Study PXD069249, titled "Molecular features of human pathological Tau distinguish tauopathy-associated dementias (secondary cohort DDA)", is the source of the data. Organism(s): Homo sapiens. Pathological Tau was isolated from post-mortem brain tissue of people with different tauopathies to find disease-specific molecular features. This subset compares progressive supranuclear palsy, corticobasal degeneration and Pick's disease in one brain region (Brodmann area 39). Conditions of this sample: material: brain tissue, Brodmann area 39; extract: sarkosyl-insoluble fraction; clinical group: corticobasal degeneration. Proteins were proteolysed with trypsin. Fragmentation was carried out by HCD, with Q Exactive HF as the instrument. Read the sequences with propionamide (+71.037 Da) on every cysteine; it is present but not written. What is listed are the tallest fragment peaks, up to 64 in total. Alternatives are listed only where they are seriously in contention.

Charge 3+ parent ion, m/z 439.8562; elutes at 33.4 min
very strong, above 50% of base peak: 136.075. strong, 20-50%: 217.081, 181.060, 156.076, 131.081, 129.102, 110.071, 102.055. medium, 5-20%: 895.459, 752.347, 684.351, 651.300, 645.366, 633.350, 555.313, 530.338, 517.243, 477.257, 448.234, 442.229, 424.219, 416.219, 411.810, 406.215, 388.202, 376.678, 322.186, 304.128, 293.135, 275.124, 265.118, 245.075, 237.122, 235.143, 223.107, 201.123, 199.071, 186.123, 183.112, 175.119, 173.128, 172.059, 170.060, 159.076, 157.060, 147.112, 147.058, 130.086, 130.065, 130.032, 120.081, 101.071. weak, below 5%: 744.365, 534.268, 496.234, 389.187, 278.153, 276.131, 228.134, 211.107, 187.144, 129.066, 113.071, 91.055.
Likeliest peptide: DEGTYTCALHH 0.99
Matched intensity: 45%
Bond coverage: 7 of 10
Neutral mass: 1316.547 Da
Termini: one end was not made by the enzyme
Order taken from the database: D1-E2, G3-Y5
Fragment matches: 102.06: imm E, 110.07: imm H, 136.08: imm Y, 156.08: y1, 217.08: a2, 245.08: b2, 275.12: y2-H2O, 293.14: y2, 322.19: int. ALH, 376.68: y6(2+), 406.22: y3, 477.26: y4, 496.23: int. CALH, 651.30: y5, 752.35: y6